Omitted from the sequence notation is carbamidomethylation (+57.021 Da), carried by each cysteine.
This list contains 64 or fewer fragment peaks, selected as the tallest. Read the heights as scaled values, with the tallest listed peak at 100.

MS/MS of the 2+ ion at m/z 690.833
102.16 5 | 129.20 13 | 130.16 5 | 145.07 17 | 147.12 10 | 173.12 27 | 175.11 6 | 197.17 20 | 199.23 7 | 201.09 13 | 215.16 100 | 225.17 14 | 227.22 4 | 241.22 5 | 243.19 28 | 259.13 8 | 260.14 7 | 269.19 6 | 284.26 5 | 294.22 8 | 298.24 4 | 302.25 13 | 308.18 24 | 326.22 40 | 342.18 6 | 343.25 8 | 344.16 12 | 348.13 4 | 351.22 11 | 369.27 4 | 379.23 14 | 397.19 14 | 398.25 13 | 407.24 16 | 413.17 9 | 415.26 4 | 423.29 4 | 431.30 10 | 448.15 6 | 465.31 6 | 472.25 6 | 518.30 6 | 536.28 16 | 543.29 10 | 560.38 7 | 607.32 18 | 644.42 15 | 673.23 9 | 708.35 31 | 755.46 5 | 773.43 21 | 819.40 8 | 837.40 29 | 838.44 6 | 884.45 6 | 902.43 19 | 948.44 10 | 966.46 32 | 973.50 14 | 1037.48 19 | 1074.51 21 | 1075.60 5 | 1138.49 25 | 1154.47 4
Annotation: 215.16 is a2, 326.22 is b3-H2O, 966.46 is y8, 708.35 is y6, 837.40 is y7, 243.19 is b2 or y2-NH3, 1138.49 is y10, 1037.48 is y9, 607.32 is y5, 407.24 is y3, 536.28 is y4, 225.17 is b2-H2O, 397.19 is b4-H2O, 129.20 is y1-H2O, 344.16 is b3, 948.44 is y8-H2O, 147.12 is y1, 673.23 is b6, 819.40 is y7-H2O, 838.44 is y7 isotope, 518.30 is y4-H2O, 102.16 is a1, 415.26 is b4
Proposed peptides:
- EITAEETAEM[+15.9949]LK	99%
PTMs: oxidation on M10
Chemical formula: C57H97N13O24S
Bonds covered: 9 of 11
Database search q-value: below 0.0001
Measured neutral mass: 1379.651 Da
Order taken from the database: E1-I2, M10-L11

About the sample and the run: Sample origin: Salmonella phage SPN3US. The sample: material: cells; medium: M9CA medium with glucose. Protein digestion was performed with trypsin. Acquisition instrument: Orbitrap Fusion Lumos. Fragment m/z values are accurate only to about 0.5.